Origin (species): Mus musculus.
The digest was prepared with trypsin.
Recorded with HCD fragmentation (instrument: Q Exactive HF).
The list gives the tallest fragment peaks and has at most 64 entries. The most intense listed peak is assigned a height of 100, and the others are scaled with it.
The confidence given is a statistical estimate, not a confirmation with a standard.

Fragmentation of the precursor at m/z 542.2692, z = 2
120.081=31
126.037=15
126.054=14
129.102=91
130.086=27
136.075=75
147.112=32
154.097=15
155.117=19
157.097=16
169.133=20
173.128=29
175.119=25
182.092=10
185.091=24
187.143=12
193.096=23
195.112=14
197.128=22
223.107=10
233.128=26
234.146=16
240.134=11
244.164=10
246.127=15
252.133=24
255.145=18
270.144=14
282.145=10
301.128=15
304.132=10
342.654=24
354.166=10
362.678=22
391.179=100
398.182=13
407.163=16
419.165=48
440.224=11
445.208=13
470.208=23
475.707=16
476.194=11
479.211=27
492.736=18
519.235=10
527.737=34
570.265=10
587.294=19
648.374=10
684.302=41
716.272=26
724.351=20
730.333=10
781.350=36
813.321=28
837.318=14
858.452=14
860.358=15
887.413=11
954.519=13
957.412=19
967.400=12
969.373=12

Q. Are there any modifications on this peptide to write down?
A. No reportable modification.

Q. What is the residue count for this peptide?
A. It has 9 residues.

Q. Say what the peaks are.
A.
mz,ion
255.145,y_2+
440.224,y_4+
587.294,y_5+
724.351,y_6+
362.678,y_6++
887.413,y_7+
492.736,y_8++
197.128,b_2+
570.265,y_5-NH3+
354.166,y_6-NH3++
169.133,a_2+
398.182,int PYH
519.235,int YHFA
730.333,int PYHFAN
120.081,immonium F
136.075,immonium Y

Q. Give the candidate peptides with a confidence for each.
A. {"VPYHFANHV": "firm, 99%"}

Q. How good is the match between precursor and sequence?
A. The m/z should be 542.2722 in theory, so the error is -5.5 ppm.

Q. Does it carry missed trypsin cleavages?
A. No missed sites.